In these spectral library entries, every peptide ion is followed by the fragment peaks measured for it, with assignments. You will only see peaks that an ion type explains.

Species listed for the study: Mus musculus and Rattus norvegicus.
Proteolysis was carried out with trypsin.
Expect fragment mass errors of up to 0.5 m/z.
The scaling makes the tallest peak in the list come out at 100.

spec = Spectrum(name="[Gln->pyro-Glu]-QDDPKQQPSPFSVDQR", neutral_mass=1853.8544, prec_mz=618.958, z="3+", ms2={848.4: (100, "y7+"), 424.8: (87, "y7++"), 823.4: (55, "b7+"), 504.3: (52, "b9++"), 517.0: (46, "y9++"), 303.1: (39, "y2+"), 1007.6: (31, "b9+"), 849.4: (30, "y7+ isotope"), 495.4: (25, "b9-H2O++"), 768.0: (19, "b14-H2O++"), 824.4: (14, "b7+ isotope"), 1008.5: (12, "b9+ isotope"), 751.5: (9, "y6+"), 418.3: (6, "y3+"), 695.4: (6, "b6+"), 460.8: (6, "b8++"), 935.6: (6, "y8+")})
Probability correct: 99%

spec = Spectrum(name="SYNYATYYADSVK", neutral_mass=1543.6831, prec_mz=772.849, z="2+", ms2={1017.6: (100, "y9+"), 946.5: (93, "y8+"), 845.5: (63, "y7+"), 682.5: (59, "y6+"), 1294.7: (37, "y11+"), 999.6: (26, "y9-H2O+"), 1180.6: (26, "y10+"), 519.3: (20, "y5+"), 599.3: (18, "b5+"), 365.2: (17, "b3+"), 500.3: (15, "a4+"), 448.3: (15, "y4+"), 581.3: (13, "b5-H2O+"), 828.4: (12, "y7-NH3+"), 700.4: (9, "b6+"), 1276.7: (9, "y11-H2O+"), 251.2: (8, "b2+"), 665.4: (8, "y6-NH3+"), 1008.5: (7, "b8-H2O+"), 223.2: (7, "a2+"), 846.6: (7, "y7+ isotope"), 664.4: (6, "y6-H2O+"), 347.2: (5, "b3-H2O+"), 1080.6: (5, "b9-NH3+"), 1097.6: (5, "b9+"), 502.2: (5, "y5-NH3+"), 333.2: (4, "y3+")})
Probability correct: 99%